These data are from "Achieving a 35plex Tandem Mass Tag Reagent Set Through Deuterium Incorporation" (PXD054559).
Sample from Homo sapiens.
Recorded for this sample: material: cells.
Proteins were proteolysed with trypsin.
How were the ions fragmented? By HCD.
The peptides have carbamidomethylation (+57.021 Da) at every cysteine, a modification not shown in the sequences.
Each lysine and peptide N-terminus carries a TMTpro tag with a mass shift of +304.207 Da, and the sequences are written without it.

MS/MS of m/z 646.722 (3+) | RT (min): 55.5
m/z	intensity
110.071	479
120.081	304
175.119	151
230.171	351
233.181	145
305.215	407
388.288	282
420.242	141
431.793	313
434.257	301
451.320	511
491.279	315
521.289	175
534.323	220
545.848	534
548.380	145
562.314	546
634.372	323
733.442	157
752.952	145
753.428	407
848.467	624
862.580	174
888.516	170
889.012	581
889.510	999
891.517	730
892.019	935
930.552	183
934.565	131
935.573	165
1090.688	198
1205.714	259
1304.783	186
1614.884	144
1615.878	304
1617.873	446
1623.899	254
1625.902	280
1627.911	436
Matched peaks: 451.320 (y1 +K), 862.580 (y5), 431.793 (y5++), 1090.688 (y7 +VE), 545.848 (y7++), 1205.714 (y8 +D), 1304.783 (y9 +V), 752.952 (y11++ +SI), 434.257 (b1 +E), 521.289 (b2 +S), 634.372 (b3 +I), 733.442 (b4 +V), 848.467 (b5 +D), 305.215 (tag ion)
Possible identities: {"ESIVDVEGVVRK": 0.99}
Modified residues: only the fixed ones; Formula: C73[13C]14H150N18[15N]4O26; Protein match: Aspartate--tRNA ligase, cytoplasmic (DARS1, P14868); Location: 111-122; Organism: Homo sapiens; Measured neutral mass: 1937.144 Da; Order taken from the database: V6-E7, G8-R11